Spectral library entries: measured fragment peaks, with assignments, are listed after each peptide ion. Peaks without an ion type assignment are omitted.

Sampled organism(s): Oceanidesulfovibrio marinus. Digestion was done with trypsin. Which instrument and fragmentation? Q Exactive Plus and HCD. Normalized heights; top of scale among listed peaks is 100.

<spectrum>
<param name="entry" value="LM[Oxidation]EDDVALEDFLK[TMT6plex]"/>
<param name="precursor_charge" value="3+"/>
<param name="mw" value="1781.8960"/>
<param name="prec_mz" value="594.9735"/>
<mz_values>102.055 120.081 157.133 185.128 215.139 227.066 230.170 243.134 245.077 261.126 277.085 326.171 358.160 376.275 489.359 507.138 620.223 636.431 719.292 751.455 790.328 880.495</mz_values>
<intensity_values>14 71 5 6 5 6 16 8 7 5 5 4 9 100 67 5 7 19 8 20 19 7</intensity_values>
<ann>"immonium E" "immonium F" "internal AL-CO" "internal AL" "internal LE-CO" "internal ED-H2O" "tag ion" "internal LE" "internal ED" "b2" "internal M[Oxidation]E" "b3-CH4SO" "internal LED" "y1" "y2" "internal M[Oxidation]EDD" "b5" "y3" "b6" "y4" "b7" "y5"</ann>
</spectrum>
Assignment confidence: firm

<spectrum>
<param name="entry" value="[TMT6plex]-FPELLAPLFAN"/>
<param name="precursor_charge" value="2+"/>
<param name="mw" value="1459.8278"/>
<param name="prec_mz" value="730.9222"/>
<mz_values>120.081 133.060 169.096 183.149 187.070 191.116 204.097 211.144 219.112 227.101 230.170 282.179 351.165 358.211 377.237 429.246 561.300 603.333 716.416 829.500 900.537 1110.672</mz_values>
<intensity_values>64 36 9 45 14 11 23 62 22 10 48 9 14 38 24 13 16 18 45 52 100 18</intensity_values>
<ann>"immonium F" "y1" "internal AP" "internal PL-CO" "y2-NH3" "internal FA-CO" "y2" "internal PL" "internal FA" "internal PE" "tag ion" "internal LAP" "y3" "internal PLF" "b1" "internal APLF" "y5" "b3" "b4" "b5" "b6" "b8"</ann>
</spectrum>
Assignment confidence: firm

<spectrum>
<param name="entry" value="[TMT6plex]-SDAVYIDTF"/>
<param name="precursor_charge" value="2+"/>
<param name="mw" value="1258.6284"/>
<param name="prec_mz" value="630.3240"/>
<mz_values>120.081 136.076 166.086 230.170 249.123 267.133 364.150 432.229 503.266 602.334 765.397 993.510</mz_values>
<intensity_values>100 24 9 11 4 7 6 5 8 27 21 6</intensity_values>
<ann>"immonium F" "immonium Y" "y1" "tag ion" "y2-H2O" "y2" "y3-H2O" "b2" "b3" "b4" "b5" "b7"</ann>
</spectrum>
Assignment confidence: firm